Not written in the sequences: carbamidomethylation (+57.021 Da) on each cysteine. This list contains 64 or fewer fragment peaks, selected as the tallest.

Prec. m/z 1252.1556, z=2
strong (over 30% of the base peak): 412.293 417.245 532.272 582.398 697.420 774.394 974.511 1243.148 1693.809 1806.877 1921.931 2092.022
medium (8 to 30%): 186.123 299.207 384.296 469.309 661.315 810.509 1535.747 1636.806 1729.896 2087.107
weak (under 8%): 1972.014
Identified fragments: {"b2+": 186.12, "b3+": 299.21, "a4+": 384.30, "b4+": 412.29, "y4+": 417.25, "b5+": 469.31, "y5+": 532.27, "b6+": 582.40, "y6+": 661.32, "b7+": 697.42, "y7+": 774.39, "b8+": 810.51, "y9+": 974.51, "prec-H2O++": 1243.15, "y14+": 1535.75, "y15+": 1636.81, "y16+": 1693.81, "b17+": 1729.90, "y17+": 1806.88, "y18+": 1921.93, "b19+": 1972.01, "b20+": 2087.11, "y20+": 2092.02}
Sequence: GKIIGIDLGTTNSCVSILEN(deam)GNVK (confidence 0.99)
Modifications: deamidation on N20
Precursor mass error: -1.3 ppm
Share of listed intensity explained: 100%
Cleavages seen: 14 of 23
Taxon: Pseudomonas putida
Precursor neutral mass: 2502.297 Da

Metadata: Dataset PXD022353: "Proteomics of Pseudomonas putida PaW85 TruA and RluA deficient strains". The sample was sourced from Pseudomonas putida KT2440. Sample conditions: strain: PaW85 (KT2440 isogenic); material: whole cells; genotype: truA deletion; medium: M9 glucose + casamino acids; time: mid-log phase. Enzyme used for proteolysis: trypsin. Tandem mass spectra were obtained on LTQ Orbitrap XL.